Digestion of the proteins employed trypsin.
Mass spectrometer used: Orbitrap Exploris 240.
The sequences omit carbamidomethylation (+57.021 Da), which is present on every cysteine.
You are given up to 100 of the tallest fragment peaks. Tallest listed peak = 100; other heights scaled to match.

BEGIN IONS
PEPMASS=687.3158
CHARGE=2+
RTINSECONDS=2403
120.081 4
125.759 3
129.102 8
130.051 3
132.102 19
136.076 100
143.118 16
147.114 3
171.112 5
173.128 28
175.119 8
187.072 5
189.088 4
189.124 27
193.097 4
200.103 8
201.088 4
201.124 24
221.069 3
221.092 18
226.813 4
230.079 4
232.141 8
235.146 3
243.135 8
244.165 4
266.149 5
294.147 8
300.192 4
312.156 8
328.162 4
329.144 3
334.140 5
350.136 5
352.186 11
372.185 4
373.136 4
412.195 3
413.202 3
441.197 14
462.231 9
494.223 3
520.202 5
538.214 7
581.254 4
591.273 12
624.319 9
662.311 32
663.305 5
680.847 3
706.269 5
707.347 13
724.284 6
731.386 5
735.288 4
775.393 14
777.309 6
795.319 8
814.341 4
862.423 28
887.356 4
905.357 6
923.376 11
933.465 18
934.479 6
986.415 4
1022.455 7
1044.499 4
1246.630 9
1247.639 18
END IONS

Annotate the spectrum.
{"132.102": "y(1)", "189.124": "y(2)", "352.186": "y(3)", "189.088": "b(2)", "538.214": "b(5)", "724.284": "b(7)", "795.319": "b(8)", "923.376": "b(9)", "1022.455": "b(10)", "171.112": "y(2)-H2O", "334.140": "b(3)-H2O", "520.202": "b(5)-H2O", "706.269": "b(7)-H2O", "777.309": "b(8)-H2O", "905.357": "b(9)-H2O", "329.144": "internal-EAQ", "350.136": "internal-YGE", "373.136": "internal-GEGE", "136.076": "Y immonium"}

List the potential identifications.
TSYGEGEAQVYGL, 99%